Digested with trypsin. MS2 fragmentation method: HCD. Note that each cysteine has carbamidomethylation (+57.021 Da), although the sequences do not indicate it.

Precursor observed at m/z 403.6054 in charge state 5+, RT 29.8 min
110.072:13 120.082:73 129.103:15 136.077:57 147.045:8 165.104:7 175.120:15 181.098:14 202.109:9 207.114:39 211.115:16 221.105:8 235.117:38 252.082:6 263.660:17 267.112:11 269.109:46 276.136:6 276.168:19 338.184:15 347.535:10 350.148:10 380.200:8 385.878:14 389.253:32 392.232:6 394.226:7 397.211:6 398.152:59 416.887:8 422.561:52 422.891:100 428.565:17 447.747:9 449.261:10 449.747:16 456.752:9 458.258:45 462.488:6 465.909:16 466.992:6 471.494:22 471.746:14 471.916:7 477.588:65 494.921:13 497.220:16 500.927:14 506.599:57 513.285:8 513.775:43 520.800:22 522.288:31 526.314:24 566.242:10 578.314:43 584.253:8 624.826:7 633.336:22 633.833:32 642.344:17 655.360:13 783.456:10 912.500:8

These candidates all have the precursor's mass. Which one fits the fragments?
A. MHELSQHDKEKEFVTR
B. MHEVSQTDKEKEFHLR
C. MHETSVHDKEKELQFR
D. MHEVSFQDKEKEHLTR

The answer is D, MHEVSFQDKEKEHLTR. b and y ions matched: 4 for A, 7 for B, 3 for C and 22 for D.

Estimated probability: 99%
Fragment assignments: 110.072 H immonium, 120.082 F immonium, 175.120 y1, 263.660 y4^2, 267.112 HE internal, 269.109 b2, 276.136 FQ internal, 276.168 y2, 347.535 y8^3, 385.878 y9^3, 389.253 y3, 392.232 y6^2, 398.152 b3, 428.565 y10^3, 447.747 y7-18^2, 456.752 y7^2, 477.588 y11^3, 497.220 b4, 506.599 y12^3, 520.800 y8^2, 526.314 y4, 566.242 b5-18, 578.314 y9^2, 584.253 b5, 633.336 y10-18^2, 633.833 y10-17^2, 642.344 y10^2, 655.360 y5, 783.456 y6, 912.500 y7